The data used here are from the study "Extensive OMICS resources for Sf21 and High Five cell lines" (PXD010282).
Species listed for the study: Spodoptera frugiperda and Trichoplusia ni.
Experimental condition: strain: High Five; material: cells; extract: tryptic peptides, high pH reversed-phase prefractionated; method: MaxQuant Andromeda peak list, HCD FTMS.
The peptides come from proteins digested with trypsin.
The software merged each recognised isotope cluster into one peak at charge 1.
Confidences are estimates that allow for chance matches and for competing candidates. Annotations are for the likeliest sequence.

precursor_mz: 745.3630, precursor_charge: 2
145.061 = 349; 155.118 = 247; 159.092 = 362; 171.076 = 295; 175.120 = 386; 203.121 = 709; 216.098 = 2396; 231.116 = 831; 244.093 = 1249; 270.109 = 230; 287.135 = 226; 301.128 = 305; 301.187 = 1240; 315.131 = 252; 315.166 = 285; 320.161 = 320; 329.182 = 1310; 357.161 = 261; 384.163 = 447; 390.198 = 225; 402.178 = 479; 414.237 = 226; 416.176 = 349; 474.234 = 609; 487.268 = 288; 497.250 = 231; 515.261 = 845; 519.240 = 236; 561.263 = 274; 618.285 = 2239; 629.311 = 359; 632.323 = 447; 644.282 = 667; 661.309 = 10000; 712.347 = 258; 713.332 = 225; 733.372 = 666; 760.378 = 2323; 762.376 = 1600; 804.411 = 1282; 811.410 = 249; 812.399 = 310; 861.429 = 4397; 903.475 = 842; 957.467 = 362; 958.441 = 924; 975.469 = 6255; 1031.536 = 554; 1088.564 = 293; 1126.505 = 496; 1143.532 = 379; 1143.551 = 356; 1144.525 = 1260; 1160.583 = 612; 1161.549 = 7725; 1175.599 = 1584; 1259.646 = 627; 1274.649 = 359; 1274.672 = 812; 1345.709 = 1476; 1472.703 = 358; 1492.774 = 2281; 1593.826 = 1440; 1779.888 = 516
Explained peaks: 175.120 (y1 +R), 661.309 (y5), 760.378 (y6 +V), 861.429 (y7 +T), 975.469 (y8 +N), 1161.549 (y9 +W), 145.061 (b2 +SG), 216.098 (b3 +A), 329.182 (b4 +I), 515.261 (b5 +W), 629.311 (b6 +N), 644.282 (y5-NH3), 957.467 (y8-H2O), 958.441 (y8-NH3), 1143.532 (y9-H2O), 1144.525 (y9-NH3), 497.250 (b5-H2O), 712.347 (b7-H2O), 713.332 (b7-NH3), 811.410 (b8-H2O), 812.399 (b8-NH3), 301.187 (a4), 487.268 (a5), 301.128 (internal WN), 315.166 (internal NTV), 357.161 (internal VPC(+57.02)), 402.178 (internal WNT), 159.092 (immonium W)
ID: SGAIWNTVPC(+57.02)QTR (prob. 0.99)
Molecular formula: C63H100N20O20S
Precursor error: -1.9 ppm
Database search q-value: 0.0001
Stretches of unproven order: S1-G2, P9-T12